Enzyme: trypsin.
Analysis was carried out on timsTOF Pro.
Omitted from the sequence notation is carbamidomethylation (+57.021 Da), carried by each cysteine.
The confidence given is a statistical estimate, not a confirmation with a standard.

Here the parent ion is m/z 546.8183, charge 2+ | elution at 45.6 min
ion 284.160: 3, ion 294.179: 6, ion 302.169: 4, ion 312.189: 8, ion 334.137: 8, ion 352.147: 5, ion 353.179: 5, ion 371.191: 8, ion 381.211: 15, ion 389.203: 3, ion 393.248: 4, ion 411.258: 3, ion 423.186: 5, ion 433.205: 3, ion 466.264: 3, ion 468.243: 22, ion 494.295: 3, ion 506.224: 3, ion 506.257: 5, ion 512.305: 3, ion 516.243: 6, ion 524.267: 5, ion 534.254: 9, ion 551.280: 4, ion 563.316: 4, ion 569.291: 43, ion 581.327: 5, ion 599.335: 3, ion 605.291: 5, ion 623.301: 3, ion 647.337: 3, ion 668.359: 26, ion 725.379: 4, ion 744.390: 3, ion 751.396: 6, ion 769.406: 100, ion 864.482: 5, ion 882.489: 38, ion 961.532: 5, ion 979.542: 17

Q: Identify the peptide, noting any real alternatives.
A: LPITVTSYAK - confident, 99%

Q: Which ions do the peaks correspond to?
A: 769.406 y7, 569.291 y5, 882.489 y8, 668.359 y6, 468.243 y4, 979.542 y9, 381.211 y3, 334.137 internal TSY-H2O, 312.189 internal PIT, 294.179 internal PIT-H2O, 751.396 y7-H2O, 961.532 y9-H2O, 864.482 y8-H2O, 352.147 internal TSY, 423.186 internal TSYA, 302.169 internal TVT, 551.280 y5-H2O, 411.258 internal PITV, 512.305 internal PITVT, 389.203 internal TVTS, 599.335 internal PITVTS, 284.160 internal TVT-H2O